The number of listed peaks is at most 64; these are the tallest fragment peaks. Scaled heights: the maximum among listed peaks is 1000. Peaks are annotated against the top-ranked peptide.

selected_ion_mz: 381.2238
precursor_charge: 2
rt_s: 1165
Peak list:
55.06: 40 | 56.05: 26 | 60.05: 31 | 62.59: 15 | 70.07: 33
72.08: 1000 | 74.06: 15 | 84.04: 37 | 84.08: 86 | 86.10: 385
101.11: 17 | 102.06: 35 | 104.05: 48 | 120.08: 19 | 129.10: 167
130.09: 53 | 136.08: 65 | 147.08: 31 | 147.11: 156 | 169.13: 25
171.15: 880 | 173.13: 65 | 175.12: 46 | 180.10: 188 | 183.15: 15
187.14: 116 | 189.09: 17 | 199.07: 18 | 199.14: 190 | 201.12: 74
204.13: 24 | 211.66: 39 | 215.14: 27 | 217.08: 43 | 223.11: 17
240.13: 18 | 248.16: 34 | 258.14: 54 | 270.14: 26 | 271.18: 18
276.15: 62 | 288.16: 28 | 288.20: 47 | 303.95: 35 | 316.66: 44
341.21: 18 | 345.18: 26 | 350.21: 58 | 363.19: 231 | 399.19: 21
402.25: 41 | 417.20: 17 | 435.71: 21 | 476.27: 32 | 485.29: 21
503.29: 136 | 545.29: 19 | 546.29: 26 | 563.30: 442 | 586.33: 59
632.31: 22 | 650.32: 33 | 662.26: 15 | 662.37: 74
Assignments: 147.11 is y1 | 276.15 is y2 | 363.19 is y3 | 476.27 is y4 | 563.30 is y5 | 662.37 is y6 | 199.14 is b2 | 129.10 is y1-H2O | 130.09 is y1-NH3 | 258.14 is y2-H2O | 345.18 is y3-H2O | 545.29 is y5-H2O | 171.15 is a2 | 173.13 is internal SL-CO | 189.09 is internal SE-CO | 199.07 is internal SE-H2O | 201.12 is internal SL | 217.08 is internal SE | 417.20 is internal SLSE | 60.05 is immonium S | 72.08 is immonium V | 84.04 is immonium E-H2O | 84.08 is immonium K-NH3 | 86.10 is immonium L/I | 101.11 is immonium K | 102.06 is immonium E
Best match: VVSLSEK
Probability: 99%
Lower-ranked matches: none close
Theoretical neutral mass: 760.4331 Da
Mass error: -0.0 ppm
Intensity explained: 74%
Cleavages seen: 6 of 6
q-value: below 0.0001
Precursor neutral mass: 760.433 Da

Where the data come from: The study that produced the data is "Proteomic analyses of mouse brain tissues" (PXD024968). Source organism: Mus musculus. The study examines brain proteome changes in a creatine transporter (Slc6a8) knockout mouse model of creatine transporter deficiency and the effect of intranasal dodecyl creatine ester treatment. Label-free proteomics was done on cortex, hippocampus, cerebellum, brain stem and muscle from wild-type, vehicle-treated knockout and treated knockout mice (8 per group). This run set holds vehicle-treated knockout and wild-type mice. Digested with trypsin. Peptides were fragmented with HCD and the spectra were recorded on Q Exactive HF.